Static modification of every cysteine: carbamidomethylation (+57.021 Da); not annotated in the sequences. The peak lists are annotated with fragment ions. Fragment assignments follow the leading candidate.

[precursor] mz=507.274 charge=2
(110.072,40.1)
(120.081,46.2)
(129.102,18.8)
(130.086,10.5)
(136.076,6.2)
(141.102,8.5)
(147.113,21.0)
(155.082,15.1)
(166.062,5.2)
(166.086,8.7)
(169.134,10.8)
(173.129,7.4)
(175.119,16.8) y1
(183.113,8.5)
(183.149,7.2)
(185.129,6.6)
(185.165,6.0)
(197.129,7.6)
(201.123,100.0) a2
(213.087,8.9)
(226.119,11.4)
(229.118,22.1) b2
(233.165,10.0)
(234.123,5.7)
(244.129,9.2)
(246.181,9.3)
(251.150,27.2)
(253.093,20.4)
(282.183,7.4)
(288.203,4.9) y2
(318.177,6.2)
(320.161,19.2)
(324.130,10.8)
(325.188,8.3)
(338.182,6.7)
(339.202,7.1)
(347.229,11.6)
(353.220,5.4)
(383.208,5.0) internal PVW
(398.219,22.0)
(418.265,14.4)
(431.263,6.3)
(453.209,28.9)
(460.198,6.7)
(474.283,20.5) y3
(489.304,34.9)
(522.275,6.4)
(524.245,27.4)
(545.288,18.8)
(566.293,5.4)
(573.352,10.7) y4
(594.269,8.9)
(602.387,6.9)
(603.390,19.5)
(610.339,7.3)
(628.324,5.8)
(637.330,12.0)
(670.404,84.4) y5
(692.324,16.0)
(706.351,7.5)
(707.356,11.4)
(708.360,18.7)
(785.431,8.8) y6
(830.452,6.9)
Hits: {"DLDPVWLR": 0.95}
Mods: none
Monoisotopic mass: 1012.5342 Da
Order taken from the database: D1-L2

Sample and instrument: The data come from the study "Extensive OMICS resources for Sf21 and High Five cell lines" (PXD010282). The study covers Spodoptera frugiperda and Trichoplusia ni. Recorded for this sample: strain: Sf21; material: cells; extract: tryptic peptides, high pH reversed-phase prefractionated; method: MaxQuant Andromeda peak list, HCD FTMS. Protease for the digest: trypsin. These are deconvoluted peaks, so an ion of higher charge, the precursor included, can appear at its 1+ m/z.